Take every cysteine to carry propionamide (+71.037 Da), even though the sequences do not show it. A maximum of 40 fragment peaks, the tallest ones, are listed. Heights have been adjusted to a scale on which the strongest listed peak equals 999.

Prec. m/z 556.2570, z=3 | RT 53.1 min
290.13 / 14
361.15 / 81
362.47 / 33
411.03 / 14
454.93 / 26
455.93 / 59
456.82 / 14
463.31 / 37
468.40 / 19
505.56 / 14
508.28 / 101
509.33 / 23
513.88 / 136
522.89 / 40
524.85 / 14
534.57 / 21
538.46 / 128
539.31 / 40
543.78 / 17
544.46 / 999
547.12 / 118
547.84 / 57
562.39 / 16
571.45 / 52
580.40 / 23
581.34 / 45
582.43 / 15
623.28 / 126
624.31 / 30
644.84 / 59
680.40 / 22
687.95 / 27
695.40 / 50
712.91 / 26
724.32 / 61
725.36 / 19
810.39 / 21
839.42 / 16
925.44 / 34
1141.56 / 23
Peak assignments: 290.13 (y2), 361.15 (y3), 508.28 (y4), 623.28 (y5), 724.32 (y6), 839.42 (y7), 534.57 (y9^2), 712.91 (y12^2), 522.89 (b9^2), 580.40 (b10^2), 581.34 (b5-18), 695.40 (b6-18), 810.39 (b7-18), 925.44 (b8-18), 463.31 (b8-18^2), 513.88 (b9-18^2), 1141.56 (b10-18), 644.84 (b11-18^2), 680.40 (b12-18^2), 509.33 (y4 M+1), 582.43 (b5-18 M+1), 624.31 (y5 M+1), 725.36 (y6 M+1)
Rank 1: EIKDINDDTDFADR
Assignment confidence: firm
Modified residues: none
Calculated mass: 1665.7482 Da
Mass error: +0.6 ppm
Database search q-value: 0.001
Neutral mass: 1665.749 Da
Residues the ladder does not order: E1-I2, K3-I5, N6-D7, D13-R14

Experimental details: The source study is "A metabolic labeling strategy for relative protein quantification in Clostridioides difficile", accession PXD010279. Source species: Clostridioides difficile 630. Experimental condition: strain: 630Δerm; material: cells; extract: cytosolic protein fraction; medium: brain heart infusion (BHI) complex medium; time: late exponential phase; internal standard: 15N-labelled cells grown on 15N-CDCM. The protein sample was treated with trypsin for digestion. Instrument used: LTQ Orbitrap Velos. Fragmentation used: CID. Fragment m/z values are accurate only to about 0.5.